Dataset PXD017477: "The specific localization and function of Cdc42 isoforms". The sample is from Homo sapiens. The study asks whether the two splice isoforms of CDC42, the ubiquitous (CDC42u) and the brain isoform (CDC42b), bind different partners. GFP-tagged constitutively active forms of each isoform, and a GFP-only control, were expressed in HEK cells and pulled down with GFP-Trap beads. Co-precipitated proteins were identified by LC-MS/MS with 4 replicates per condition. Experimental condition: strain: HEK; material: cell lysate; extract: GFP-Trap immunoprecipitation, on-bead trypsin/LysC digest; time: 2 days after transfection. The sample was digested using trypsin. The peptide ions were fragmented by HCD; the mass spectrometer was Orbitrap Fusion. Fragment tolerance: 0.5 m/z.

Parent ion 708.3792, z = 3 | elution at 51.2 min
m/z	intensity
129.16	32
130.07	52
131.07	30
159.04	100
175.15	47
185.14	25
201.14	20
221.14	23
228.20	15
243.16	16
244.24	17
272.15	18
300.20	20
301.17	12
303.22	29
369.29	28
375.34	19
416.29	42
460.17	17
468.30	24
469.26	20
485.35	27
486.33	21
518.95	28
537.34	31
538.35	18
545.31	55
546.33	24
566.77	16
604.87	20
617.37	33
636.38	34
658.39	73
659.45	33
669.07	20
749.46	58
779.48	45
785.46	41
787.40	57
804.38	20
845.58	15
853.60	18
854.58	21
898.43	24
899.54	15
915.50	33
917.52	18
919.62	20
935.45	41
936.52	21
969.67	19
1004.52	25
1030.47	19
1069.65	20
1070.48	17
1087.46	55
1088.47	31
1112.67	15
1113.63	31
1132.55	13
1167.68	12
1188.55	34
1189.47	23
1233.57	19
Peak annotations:
* 175.15 = y1 +R
* 303.22 = y2 +Q
* 416.29 = y3 +L
* 545.31 = y4 +E
* 658.39 = y5 +L
* 787.40 = y6 +E
* 915.50 = y7 +Q
* 1030.47 = y8 +D
* 1087.46 = y9 +G
* 1188.55 = y10 +T
* 969.67 = y16 2+
* 537.34 = b5
* 636.38 = b6 +V
* 749.46 = b7 +L
* 375.34 = b7 2+
* 935.45 = b8 +W
* 468.30 = b8 2+
* 518.95 = b9 2+ +T
* 604.87 = b11 2+ +GD
* 669.07 = b12 2+ +Q
* 854.58 = b15 2+ +ELE
* 898.43 = y7-NH3
* 917.52 = b8-H2O
* 845.58 = b15-H2O 2+
* 159.04 = Imm-W
* 546.33 = y4 iso1
* 659.45 = y5 iso1
* 899.54 = y7-NH3 iso1
* 936.52 = b8 iso1
* 1088.47 = y9 iso1
* 1189.47 = y10 iso1
Candidate: KGTHIVLWTGDQELELQR, probability 99%
PTMs: none | Chemical formula: C94H151N27O29 | Explained intensity: 58% | Backbone bonds with an ion: 14 of 17 | From protein: Protein timeless homolog (TIMELESS, Q9UNS1) | Position in protein: 882-899 | Taxon: Homo sapiens